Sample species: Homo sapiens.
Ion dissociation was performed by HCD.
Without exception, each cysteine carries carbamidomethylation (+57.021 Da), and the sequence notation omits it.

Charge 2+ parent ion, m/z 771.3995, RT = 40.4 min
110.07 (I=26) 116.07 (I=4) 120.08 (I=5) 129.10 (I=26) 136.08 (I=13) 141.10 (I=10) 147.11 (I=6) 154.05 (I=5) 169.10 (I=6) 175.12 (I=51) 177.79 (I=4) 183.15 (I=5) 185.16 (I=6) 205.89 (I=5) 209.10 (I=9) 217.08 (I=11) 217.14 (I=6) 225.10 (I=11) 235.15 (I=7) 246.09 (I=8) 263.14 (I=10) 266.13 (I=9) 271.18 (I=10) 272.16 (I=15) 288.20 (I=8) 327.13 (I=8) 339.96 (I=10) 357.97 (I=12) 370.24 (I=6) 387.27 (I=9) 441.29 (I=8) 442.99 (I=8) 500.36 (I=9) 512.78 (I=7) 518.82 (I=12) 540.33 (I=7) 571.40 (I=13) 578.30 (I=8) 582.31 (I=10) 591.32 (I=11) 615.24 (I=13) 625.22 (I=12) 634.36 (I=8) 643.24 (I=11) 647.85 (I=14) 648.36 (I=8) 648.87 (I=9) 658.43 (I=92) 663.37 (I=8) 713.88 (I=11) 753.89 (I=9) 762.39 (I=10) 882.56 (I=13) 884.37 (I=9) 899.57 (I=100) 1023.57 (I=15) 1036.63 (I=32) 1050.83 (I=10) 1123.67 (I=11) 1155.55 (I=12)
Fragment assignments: 175.12: y1 +R, 288.20: y2 +L, 387.27: y3 +V, 500.36: y4 +L, 571.40: y5 +A, 658.43: y6 +S, 899.57: y8 +QI, 1036.63: y9 +H, 518.82: y9²⁺, 1123.67: y10 +S, 663.37: y12²⁺ +DS, 217.08: b2 +SE, 643.24: b6, 884.37: b8 +QI, 271.18: y2-NH3, 370.24: y3-NH3, 441.29: y8-H2O²⁺, 625.22: b6-H2O, 615.24: a6, 762.39: precursor-H2O²⁺, 225.10: internal-SH, 266.13: internal-HQ, 272.16: internal-ISA, 110.07: H immonium
Match: SEDSSHQISALVLR
Confidence: confident
Not ruled out: n/a
Calculated mass: 1540.7845 Da
Precursor mass error: -0.1 ppm
Matched intensity: 61%
Cleavages seen: 10 of 13
Protein match: Rab GTPase-binding effector protein 1 (RABEP1, Q15276)
Residues: 589-602
Species: Homo sapiens
Neutral mass: 1540.784 Da
Stretches of unproven order: S1-E2, D3-S4, Q7-I8